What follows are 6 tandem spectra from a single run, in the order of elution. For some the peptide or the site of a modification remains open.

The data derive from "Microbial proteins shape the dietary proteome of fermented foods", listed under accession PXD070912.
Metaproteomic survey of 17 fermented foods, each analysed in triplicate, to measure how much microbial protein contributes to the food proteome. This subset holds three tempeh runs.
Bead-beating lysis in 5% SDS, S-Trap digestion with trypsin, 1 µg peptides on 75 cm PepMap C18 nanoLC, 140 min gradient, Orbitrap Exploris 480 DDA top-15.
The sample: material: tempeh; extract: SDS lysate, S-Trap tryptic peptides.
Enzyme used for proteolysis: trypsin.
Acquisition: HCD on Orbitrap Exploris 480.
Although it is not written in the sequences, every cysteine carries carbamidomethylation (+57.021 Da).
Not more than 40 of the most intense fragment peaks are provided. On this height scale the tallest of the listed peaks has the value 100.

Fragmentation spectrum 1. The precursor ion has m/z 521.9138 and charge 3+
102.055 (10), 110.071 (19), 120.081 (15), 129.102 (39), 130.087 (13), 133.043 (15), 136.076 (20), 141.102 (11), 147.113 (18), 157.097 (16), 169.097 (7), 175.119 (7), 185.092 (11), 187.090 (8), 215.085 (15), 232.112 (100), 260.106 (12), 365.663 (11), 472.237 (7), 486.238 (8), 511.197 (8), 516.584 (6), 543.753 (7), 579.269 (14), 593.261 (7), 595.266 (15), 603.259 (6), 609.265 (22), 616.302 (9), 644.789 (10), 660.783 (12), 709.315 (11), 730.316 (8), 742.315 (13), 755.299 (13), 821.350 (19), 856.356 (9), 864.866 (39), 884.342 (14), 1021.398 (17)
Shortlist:
1) DRTKDFAHDAMEK	0.99
Formula: C65H102N20O23S; Matched intensity: 32%; Backbone bonds with an ion: 7 of 12
Assigned peaks:
102.055 10 immonium E
110.071 19 immonium H
120.081 15 immonium F
129.102 39 y1-H2O
130.087 13 y1-NH3
133.043 15 none
136.076 20 none
141.102 11 none
147.113 18 y1
157.097 16 none
169.097 7 none
175.119 7 none
185.092 11 none
187.090 8 none
215.085 15 none
232.112 100 none
260.106 12 none
365.663 11 y6²⁺
472.237 7 none
486.238 8 b8²⁺
511.197 8 none
516.584 6 none
543.753 7 b9²⁺
579.269 14 b10²⁺
593.261 7 y5
595.266 15 none
603.259 6 none
609.265 22 none
616.302 9 b5
644.789 10 b11²⁺
660.783 12 none
709.315 11 b12²⁺
730.316 8 y6
742.315 13 none
755.299 13 none
821.350 19 none
856.356 9 none
864.866 39 none
884.342 14 none
1021.398 17 none
Likely also present: CVPSGTYGNKHECPCYR [z=4] - y1 175.119, b2 260.106, y4 595.266, y5 755.299, y6 884.342, y7 1021.398

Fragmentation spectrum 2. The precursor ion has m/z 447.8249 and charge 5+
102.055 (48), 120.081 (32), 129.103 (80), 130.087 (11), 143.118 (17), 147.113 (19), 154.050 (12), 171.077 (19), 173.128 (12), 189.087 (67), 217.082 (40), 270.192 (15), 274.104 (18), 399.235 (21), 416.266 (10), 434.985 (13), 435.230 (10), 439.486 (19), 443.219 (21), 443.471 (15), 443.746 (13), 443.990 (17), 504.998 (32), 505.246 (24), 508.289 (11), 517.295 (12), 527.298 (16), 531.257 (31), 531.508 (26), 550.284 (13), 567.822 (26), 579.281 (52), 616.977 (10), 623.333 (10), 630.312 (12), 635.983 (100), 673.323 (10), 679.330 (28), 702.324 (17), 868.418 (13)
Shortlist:
1) LSEGLGFKHDQESKESTTNK	0.90
Formula: C94H151N27O36; Matched intensity: 47%; Backbone bonds with an ion: 7 of 19
Assigned peaks:
102.055 48 immonium E
120.081 32 immonium F
129.103 80 y1-H2O
130.087 11 y1-NH3
143.118 17 none
147.113 19 y1
154.050 12 none
171.077 19 none
173.128 12 a2
189.087 67 none
217.082 40 none
270.192 15 none
274.104 18 internal SEG
399.235 21 none
416.266 10 none
434.985 13 none
435.230 10 none
439.486 19 none
443.219 21 none
443.471 15 none
443.746 13 none
443.990 17 none
504.998 32 none
505.246 24 none
508.289 11 none
517.295 12 none
527.298 16 none
531.257 31 none
531.508 26 none
550.284 13 y5
567.822 26 none
579.281 52 y15³⁺
616.977 10 y16³⁺
623.333 10 none
630.312 12 none
635.983 100 y17³⁺
673.323 10 none
679.330 28 y6
702.324 17 y12²⁺
868.418 13 y15²⁺

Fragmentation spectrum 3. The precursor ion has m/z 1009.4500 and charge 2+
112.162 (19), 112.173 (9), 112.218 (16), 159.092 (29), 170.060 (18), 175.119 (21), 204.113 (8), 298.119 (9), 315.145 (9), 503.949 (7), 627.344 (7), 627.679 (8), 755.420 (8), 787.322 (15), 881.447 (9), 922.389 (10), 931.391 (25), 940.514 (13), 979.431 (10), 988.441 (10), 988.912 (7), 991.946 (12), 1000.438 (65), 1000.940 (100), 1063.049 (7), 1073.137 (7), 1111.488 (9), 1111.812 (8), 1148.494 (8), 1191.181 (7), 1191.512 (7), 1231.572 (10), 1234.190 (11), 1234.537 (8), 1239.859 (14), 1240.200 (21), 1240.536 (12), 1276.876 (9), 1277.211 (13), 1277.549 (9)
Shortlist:
1) RQEEEDEEEPTRWER	0.60
Assigned peaks:
112.162 19 none
112.173 9 none
112.218 16 none
159.092 29 immonium W
170.060 18 none
175.119 21 y1
204.113 8 none
298.119 9 none
315.145 9 none
503.949 7 none
627.344 7 none
627.679 8 none
755.420 8 none
787.322 15 b6
881.447 9 none
922.389 10 b14²⁺
931.391 25 y14²⁺
940.514 13 none
979.431 10 none
988.441 10 none
988.912 7 none
991.946 12 none
1000.438 65 precursor-H2O²⁺
1000.940 100 precursor-NH3²⁺
1063.049 7 none
1073.137 7 none
1111.488 9 none
1111.812 8 none
1148.494 8 none
1191.181 7 none
1191.512 7 none
1231.572 10 y9
1234.190 11 none
1234.537 8 none
1239.859 14 none
1240.200 21 none
1240.536 12 none
1276.876 9 none
1277.211 13 none
1277.549 9 none

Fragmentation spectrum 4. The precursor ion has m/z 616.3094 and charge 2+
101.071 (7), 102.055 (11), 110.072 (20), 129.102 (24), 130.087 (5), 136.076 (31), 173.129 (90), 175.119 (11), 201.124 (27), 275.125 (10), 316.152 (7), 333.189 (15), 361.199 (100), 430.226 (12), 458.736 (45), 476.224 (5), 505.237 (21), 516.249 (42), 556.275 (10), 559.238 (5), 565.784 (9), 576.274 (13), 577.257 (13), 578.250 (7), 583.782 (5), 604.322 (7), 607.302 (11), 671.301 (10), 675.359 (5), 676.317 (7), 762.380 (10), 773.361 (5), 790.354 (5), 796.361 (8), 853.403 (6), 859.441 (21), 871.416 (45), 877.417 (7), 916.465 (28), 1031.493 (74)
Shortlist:
1) TVDGPSAKDWR	0.99
Formula: C53H82N16O18; Matched intensity: 69%; Backbone bonds with an ion: 9 of 10
Assigned peaks:
101.071 7 none
102.055 11 none
110.072 20 none
129.102 24 none
130.087 5 none
136.076 31 none
173.129 90 a2
175.119 11 y1
201.124 27 b2
275.125 10 none
316.152 7 b3
333.189 15 none
361.199 100 y2
430.226 12 y7²⁺
458.736 45 y8²⁺
476.224 5 y3
505.237 21 none
516.249 42 y9²⁺
556.275 10 none
559.238 5 none
565.784 9 y10²⁺
576.274 13 none
577.257 13 none
578.250 7 none
583.782 5 none
604.322 7 y4
607.302 11 precursor-H2O²⁺
671.301 10 none
675.359 5 y5
676.317 7 none
762.380 10 none
773.361 5 none
790.354 5 none
796.361 8 none
853.403 6 b9-H2O
859.441 21 y7
871.416 45 b9
877.417 7 none
916.465 28 y8
1031.493 74 y9

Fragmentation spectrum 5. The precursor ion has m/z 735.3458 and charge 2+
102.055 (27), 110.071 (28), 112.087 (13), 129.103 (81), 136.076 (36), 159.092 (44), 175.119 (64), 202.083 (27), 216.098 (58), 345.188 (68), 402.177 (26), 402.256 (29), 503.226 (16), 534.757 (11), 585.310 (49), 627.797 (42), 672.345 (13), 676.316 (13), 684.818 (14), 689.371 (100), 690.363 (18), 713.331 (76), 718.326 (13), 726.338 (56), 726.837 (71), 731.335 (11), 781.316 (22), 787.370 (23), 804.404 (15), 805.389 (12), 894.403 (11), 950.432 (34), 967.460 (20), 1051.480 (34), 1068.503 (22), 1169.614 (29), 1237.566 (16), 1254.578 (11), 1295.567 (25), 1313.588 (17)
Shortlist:
1) TNWTYDSAEARR	0.99
Formula: C62H92N20O22; Matched intensity: 74%; Backbone bonds with an ion: 8 of 11
Assigned peaks:
102.055 27 immonium E
110.071 28 none
112.087 13 immonium R-NH3
129.103 81 none
136.076 36 immonium Y
159.092 44 immonium W
175.119 64 y1
202.083 27 none
216.098 58 b2
345.188 68 y6²⁺
402.177 26 b3
402.256 29 y3
503.226 16 b4
534.757 11 y9²⁺
585.310 49 y5-NH3
627.797 42 y10²⁺
672.345 13 y6-NH3
676.316 13 none
684.818 14 y11²⁺
689.371 100 y6
690.363 18 none
713.331 76 none
718.326 13 none
726.338 56 precursor-H2O²⁺
726.837 71 precursor-NH3²⁺
731.335 11 none
781.316 22 b6
787.370 23 y7-NH3
804.404 15 y7
805.389 12 none
894.403 11 none
950.432 34 y8-NH3
967.460 20 y8
1051.480 34 y9-NH3
1068.503 22 y9
1169.614 29 none
1237.566 16 y10-NH3
1254.578 11 y10
1295.567 25 b11
1313.588 17 none

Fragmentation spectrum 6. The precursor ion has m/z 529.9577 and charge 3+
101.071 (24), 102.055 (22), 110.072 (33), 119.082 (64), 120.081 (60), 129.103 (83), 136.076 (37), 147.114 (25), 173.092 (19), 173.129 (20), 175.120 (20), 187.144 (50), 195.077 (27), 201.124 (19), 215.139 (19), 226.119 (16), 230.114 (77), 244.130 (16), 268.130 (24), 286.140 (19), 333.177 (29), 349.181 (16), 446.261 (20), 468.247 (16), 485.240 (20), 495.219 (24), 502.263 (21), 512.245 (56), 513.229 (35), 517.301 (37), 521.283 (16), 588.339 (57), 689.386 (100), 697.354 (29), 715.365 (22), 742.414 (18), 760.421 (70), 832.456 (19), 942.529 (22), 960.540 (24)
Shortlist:
1) TQPSTISLATAAIADK	0.99
Formula: C68H118N18O25; Matched intensity: 63%; Backbone bonds with an ion: 10 of 15
Assigned peaks:
101.071 24 immonium Q
102.055 22 none
110.072 33 none
119.082 64 none
120.081 60 none
129.103 83 y1-H2O
136.076 37 none
147.114 25 y1
173.092 19 internal AT
173.129 20 internal IS-CO
175.120 20 none
187.144 50 internal TI-CO
195.077 27 none
201.124 19 internal IS
215.139 19 internal TI
226.119 16 internal QP
230.114 77 b2
244.130 16 y2-H2O
268.130 24 internal PST-H2O
286.140 19 internal PST
333.177 29 y3
349.181 16 none
446.261 20 y4
468.247 16 none
485.240 20 none
495.219 24 none
502.263 21 none
512.245 56 none
513.229 35 none
517.301 37 y5
521.283 16 none
588.339 57 y6
689.386 100 y7
697.354 29 b7-H2O
715.365 22 b7
742.414 18 y8-H2O
760.421 70 y8
832.456 19 none
942.529 22 y10-H2O
960.540 24 y10